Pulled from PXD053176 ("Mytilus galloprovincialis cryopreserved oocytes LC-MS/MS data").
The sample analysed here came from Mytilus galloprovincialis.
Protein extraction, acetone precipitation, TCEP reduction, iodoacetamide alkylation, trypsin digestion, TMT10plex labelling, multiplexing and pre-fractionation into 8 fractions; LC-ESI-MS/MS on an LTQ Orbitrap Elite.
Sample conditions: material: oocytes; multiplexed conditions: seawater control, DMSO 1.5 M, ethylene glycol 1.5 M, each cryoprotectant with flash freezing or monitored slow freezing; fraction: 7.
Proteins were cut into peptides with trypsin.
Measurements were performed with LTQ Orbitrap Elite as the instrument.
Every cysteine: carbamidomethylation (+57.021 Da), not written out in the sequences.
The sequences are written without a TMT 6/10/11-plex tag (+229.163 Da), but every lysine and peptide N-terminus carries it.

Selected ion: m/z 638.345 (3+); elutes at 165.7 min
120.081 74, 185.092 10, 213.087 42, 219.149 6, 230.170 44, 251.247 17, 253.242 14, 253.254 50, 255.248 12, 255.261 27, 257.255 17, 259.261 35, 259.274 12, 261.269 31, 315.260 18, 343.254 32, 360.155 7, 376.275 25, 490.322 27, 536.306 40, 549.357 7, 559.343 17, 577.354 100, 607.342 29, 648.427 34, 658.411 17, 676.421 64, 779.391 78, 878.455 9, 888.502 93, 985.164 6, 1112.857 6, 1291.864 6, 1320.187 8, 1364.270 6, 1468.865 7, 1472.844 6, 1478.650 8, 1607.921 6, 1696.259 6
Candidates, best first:
- IFSVPDFVGDACK (99%)
Elemental formula: C82[13C]8H139N17[15N]2O24S
Calculated monoisotopic mass: 1912.0170 Da
Intensity explained: 73%
Bonds covered: 10 of 12
From protein: Major vault protein (MGAL_10B062589, A0A8B6C847)
Residues the ladder does not order: P5-D6, G9-D10
Peak assignments: {"imm. F": 120.08, "PD-CO internal": 185.09, "PD internal": 213.09, "tag ion": 230.17, "a1": 315.26, "b1": 343.25, "PDF internal": 360.16, "y1": 376.28, "b2": 490.32, "y2": 536.31, "a3": 549.36, "b3-H2O": 559.34, "b3": 577.35, "y3": 607.34, "a4": 648.43, "b4-H2O": 658.41, "b4": 676.42, "y5": 779.39, "y6": 878.46, "b6": 888.50}